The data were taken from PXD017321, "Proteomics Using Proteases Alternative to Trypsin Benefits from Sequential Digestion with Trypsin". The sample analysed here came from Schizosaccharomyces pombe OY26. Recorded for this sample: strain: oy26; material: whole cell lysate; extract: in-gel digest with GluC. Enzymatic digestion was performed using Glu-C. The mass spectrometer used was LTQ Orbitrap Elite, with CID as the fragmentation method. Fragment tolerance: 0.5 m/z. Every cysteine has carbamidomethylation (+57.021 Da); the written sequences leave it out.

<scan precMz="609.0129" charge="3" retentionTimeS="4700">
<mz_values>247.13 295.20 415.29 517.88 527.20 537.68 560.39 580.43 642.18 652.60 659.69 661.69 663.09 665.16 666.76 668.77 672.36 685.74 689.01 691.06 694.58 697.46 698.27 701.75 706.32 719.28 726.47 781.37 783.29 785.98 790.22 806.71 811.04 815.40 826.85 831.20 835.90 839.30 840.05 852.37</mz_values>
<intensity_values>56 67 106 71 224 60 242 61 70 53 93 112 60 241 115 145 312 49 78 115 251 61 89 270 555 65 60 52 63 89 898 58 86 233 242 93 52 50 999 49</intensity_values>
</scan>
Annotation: 247.13 -> y(2), 415.29 -> y(4), 726.47 -> b(6), 642.18 -> b(11) 2+, 706.32 -> b(12) 2+, 790.22 -> b(14) 2+, 560.39 -> b(15) 3+
Suggested sequence: TKHVFLSLDKLQPAVE
ID confidence: very likely, 90%
PTMs: none
Molecular formula: C84H137N21O24
Calculated mass: 1824.0145 Da
Matched intensity: 30%
Cleavages seen: 5 of 15
Order not fixed by the main ion series: T1-L6, S7-L11, P13-A14